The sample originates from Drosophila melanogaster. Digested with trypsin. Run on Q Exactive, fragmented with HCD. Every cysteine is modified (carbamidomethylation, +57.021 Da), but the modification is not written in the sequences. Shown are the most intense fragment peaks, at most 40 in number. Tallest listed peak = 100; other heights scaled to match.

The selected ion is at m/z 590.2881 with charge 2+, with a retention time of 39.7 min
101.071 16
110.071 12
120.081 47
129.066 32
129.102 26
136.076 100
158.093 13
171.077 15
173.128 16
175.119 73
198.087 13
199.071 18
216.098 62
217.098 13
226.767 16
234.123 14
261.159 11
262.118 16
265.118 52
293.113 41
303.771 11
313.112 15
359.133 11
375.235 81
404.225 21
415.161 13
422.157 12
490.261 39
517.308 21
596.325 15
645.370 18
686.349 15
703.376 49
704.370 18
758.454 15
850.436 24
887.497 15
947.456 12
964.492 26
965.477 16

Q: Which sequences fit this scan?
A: TNNFNVDSLR - 90%

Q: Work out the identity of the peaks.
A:
120.081: immonium F
158.093: y1-NH3
175.119: y1
198.087: b2-H2O
199.071: b2-NH3
216.098: b2
234.123: int(NF-CO)
262.118: int(NF)
313.112: b3-NH3
375.235: y3
490.261: y4
686.349: y6-NH3
703.376: y6
850.436: y7
947.456: y8-NH3
964.492: y8
Looks chimeric with: YEELQITAGR (2+, m/z 590.30): b2 293.113, y4 404.225, b3 422.157, y5 517.308, y6 645.370, y7 758.454, y8 887.497